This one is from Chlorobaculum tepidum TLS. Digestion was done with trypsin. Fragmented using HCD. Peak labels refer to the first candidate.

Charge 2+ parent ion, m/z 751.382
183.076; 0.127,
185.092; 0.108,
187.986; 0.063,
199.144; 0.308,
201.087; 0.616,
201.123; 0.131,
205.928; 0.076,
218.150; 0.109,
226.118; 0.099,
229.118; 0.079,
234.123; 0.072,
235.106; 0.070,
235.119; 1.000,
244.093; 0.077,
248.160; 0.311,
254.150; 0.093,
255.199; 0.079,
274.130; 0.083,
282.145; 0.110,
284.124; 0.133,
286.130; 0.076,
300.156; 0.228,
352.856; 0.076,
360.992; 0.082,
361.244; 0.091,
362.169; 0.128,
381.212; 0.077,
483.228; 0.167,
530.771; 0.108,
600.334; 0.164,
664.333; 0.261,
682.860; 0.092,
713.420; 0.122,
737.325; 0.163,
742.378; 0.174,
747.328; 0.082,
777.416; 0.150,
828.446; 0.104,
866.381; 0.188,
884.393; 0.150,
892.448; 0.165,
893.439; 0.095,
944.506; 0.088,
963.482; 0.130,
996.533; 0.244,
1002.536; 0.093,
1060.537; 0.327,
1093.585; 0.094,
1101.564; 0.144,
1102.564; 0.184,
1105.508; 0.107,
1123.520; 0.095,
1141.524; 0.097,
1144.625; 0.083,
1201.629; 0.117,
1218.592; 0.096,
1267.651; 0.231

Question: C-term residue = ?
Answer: Lysine, i.e. K.

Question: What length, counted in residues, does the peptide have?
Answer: It contains 15 residues.

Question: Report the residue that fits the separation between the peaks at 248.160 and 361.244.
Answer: The match is leucine or isoleucine (L/I): gap 113.084, residue mass 113.084.

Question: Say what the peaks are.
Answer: 235.119: b2, 248.160: y2, 1267.651: y13, 866.381: b9-H2O, 742.378: p-H2O^2, 483.228: b10-H2O^2, 737.325: b8, 884.393: b9, 1141.524: b12, 1123.520: b12-H2O, 1093.585: y11, 682.860: y14^2, 361.244: y3

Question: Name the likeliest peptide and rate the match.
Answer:
1. HPSSGAAEFVASITK (85%)